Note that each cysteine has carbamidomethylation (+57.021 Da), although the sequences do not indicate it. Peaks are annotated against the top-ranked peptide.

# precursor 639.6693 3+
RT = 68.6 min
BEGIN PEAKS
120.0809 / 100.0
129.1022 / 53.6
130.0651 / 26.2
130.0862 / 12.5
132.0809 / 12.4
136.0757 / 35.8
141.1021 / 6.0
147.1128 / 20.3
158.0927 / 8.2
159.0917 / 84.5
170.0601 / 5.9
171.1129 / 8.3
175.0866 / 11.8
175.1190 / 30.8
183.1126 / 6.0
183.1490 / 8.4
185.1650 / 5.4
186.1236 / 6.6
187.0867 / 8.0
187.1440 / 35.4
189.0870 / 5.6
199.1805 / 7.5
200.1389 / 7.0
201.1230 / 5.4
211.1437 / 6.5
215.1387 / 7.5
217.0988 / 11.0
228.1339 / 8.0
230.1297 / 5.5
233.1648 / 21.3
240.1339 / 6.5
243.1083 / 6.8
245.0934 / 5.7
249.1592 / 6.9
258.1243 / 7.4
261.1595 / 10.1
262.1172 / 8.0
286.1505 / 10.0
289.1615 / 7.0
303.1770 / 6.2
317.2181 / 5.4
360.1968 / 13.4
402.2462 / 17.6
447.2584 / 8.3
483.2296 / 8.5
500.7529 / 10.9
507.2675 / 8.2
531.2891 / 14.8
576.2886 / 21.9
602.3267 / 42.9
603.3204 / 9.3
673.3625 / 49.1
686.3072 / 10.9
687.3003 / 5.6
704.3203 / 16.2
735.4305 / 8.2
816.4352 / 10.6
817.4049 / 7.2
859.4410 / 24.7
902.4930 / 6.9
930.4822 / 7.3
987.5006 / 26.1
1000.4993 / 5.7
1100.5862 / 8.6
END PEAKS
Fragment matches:
* 158.0927 = y1-NH3
* 159.0917 = imm. W
* 175.1190 = y1
* 189.0870 = a2
* 286.1505 = y2-NH3
* 303.1770 = y2
* 402.2462 = y3
* 531.2891 = y4
* 602.3267 = y5
* 673.3625 = y6
* 686.3072 = b7-H2O
* 687.3003 = b7-NH3
* 704.3203 = b7
* 817.4049 = b8
* 859.4410 = y7
* 902.4930 = a9
* 930.4822 = b9
* 1100.5862 = y10
Call: SEKGSNTLLGAWAAEVQR, 0.90
Mods: none
Elemental formula: C82H133N25O28
Precursor mass error: +5.7 ppm
Cleavages seen: 10 of 17
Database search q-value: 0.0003
Source protein: 5'-nucleotidase family protein (TDE_2257, Q73KG1)
Order taken from the database: S1-T7, G10-A11

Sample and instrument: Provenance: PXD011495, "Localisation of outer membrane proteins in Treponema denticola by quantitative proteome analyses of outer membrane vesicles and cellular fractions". In terms of species, the sample is from Treponema denticola ATCC 35405. Recorded for this sample: strain: ATCC 35405. The digest was prepared with trypsin. Run on Q Exactive.